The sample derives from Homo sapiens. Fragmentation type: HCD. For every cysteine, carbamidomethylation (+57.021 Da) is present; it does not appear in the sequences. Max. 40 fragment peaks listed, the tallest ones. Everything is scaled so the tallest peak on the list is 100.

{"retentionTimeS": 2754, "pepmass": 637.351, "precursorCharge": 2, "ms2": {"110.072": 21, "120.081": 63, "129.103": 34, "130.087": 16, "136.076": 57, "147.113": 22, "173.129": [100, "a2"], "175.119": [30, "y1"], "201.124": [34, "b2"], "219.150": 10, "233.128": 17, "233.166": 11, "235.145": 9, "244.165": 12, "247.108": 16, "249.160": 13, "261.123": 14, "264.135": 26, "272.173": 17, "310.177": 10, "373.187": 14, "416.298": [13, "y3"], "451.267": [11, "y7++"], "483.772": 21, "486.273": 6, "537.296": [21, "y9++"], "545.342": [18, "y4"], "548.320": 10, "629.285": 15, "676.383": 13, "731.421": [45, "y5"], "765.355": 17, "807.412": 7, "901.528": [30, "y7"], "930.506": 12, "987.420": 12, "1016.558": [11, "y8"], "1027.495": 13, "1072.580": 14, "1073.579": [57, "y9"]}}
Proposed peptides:
1. SLGN(deam)GIWELKR - 99%
Elemental formula: C57H92N16O17; Monoisotopic mass: 1272.6826 Da; Protein match: Cytoplasmic tyrosine-protein kinase BMX (BMX, P51813); Observed mass: 1272.687 Da